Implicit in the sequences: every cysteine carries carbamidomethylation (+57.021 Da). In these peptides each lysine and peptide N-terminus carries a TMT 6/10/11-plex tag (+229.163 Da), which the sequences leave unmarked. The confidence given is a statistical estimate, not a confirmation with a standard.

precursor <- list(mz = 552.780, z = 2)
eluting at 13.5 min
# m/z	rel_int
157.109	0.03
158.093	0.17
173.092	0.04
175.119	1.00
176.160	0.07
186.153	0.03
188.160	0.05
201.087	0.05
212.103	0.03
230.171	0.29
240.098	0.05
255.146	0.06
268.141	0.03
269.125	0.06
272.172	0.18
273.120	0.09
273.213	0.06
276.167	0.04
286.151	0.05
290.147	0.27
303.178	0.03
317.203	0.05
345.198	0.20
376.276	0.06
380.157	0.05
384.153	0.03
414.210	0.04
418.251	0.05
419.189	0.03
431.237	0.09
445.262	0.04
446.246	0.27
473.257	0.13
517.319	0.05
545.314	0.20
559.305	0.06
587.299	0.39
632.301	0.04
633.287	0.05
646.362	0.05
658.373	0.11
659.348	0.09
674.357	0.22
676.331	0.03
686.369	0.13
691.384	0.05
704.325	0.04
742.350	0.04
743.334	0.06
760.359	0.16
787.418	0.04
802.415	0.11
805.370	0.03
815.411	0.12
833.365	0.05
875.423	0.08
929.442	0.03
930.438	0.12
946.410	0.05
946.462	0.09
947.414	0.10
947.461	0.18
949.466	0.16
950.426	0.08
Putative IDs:
1) DQNVEDR, confident, 99%
PTMs: only the fixed ones | Chemical formula: C41[13C]4H74N13[15N]O18 | Monoisotopic mass: 1103.5410 Da | Share of listed intensity explained: 53% | Bonds covered: 6 of 6 | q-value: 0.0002 | Residues whose order the peaks leave open: none
Peak labels:
y(1)-H2O: 157.109
y(1)-NH3: 158.093
y(1): 175.119
whole tag: 230.171
y(2)-NH3: 273.120
y(2): 290.147
a(1): 317.203
b(1): 345.198
y(3): 419.189
a(2): 445.262
b(2): 473.257
a(3): 559.305
b(3): 587.299
y(5): 632.301
a(4): 658.373
b(4): 686.369
y(6)-H2O: 742.350
y(6)-NH3: 743.334
y(6): 760.359
a(5): 787.418
b(5): 815.411
b(6): 930.438
Probable co-eluting peptide: SEVEQQR, charge 2, m/z 552.80; its peaks: y(2) 303.178, y(3) 431.237, b(2) 446.246, b(3) 545.314, y(5) 659.348, b(4) 674.357, b(5) 802.415

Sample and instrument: Species: Mus musculus. Conditions of this sample: material: spinal cord, Triton X-100 insoluble fraction; extract: 0.5% Triton X-100 insoluble fraction. The proteins were cleaved with trypsin. The instrument was Orbitrap Fusion Lumos.